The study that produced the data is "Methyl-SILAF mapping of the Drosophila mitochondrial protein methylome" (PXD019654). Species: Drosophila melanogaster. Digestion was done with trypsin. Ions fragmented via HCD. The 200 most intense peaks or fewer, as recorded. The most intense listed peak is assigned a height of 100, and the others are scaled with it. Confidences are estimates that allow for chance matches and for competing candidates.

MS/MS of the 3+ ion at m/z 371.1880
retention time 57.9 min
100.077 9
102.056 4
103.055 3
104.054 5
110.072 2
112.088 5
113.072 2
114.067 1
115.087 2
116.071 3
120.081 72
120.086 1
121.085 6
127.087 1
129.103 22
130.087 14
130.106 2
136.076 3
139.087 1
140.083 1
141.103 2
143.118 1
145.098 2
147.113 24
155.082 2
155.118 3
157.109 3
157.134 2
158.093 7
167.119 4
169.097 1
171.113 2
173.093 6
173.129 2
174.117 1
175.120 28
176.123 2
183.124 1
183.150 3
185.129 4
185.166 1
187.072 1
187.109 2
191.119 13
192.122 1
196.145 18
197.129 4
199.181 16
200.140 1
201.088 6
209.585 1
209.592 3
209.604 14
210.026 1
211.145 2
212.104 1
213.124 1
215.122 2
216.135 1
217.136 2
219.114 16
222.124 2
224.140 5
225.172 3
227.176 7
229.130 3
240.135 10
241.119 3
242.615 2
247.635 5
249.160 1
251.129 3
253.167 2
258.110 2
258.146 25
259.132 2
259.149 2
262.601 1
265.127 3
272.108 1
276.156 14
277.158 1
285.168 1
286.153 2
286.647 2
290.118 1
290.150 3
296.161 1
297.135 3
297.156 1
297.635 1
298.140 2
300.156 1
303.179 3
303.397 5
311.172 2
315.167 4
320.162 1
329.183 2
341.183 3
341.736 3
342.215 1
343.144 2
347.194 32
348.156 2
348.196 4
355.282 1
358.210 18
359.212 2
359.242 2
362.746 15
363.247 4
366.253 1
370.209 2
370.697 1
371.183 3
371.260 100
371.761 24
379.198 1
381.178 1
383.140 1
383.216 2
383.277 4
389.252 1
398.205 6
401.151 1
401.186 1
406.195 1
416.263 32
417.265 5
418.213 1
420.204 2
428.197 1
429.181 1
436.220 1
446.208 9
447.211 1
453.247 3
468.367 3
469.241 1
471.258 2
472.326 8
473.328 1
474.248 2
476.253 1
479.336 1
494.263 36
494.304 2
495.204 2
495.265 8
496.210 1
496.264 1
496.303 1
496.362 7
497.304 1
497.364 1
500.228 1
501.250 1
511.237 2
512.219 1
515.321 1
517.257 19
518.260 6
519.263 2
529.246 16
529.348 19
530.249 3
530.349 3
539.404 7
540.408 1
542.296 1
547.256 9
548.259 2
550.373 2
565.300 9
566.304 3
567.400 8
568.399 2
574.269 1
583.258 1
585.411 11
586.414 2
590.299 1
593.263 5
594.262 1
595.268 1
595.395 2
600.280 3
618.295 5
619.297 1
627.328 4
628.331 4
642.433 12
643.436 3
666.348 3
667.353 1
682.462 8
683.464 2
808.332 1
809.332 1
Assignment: KEGMTAFAEK
Reliability: 99%
Monoisotopic mass: 1110.5379 Da
Precursor error: +3.8 ppm
Share of listed intensity explained: 36%
Cleavages seen: 8 of 9
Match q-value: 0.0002
Species: Drosophila melanogaster
Measured neutral mass: 1110.542 Da
Order not fixed by the main ion series: K1-E2
Peak assignments: 102.056: imm E, 104.054: imm M, 120.081: imm F, 121.085: imm F 13C, 129.103: y1-H2O, 130.087: y1-NH3, 130.106: y1-H2O 13C, 147.113: y1, 240.135: b2-H2O, 241.119: b2-NH3, 247.635: y4++, 258.146: b2, 259.132: y2-NH3, 259.149: b2 13C, 265.127: b5-H2O++, 272.108: internal GMT-H2O, 276.156: y2, 277.158: y2 13C, 290.118: internal GMT, 290.150: internal AFA, 297.156: b3-H2O, 315.167: b3, 320.162: internal TAF, 329.183: y3-H2O, 347.194: y3, 348.156: internal FAE, 348.196: y3 13C, 418.213: a4, 428.197: b4-H2O, 429.181: b4-NH3, 446.208: b4, 447.211: b4 13C, 476.253: y4-H2O, 494.263: y4, 495.265: y4 13C, 496.264: y4 13C2, 519.263: a5, 529.246: b5-H2O, 530.249: b5-H2O 13C, 547.256: b5, 548.259: b5 13C, 565.300: y5, 566.304: y5 13C, 590.299: a6, 600.280: b6-H2O, 618.295: b6, 619.297: b6 13C, 666.348: y6, 667.353: y6 13C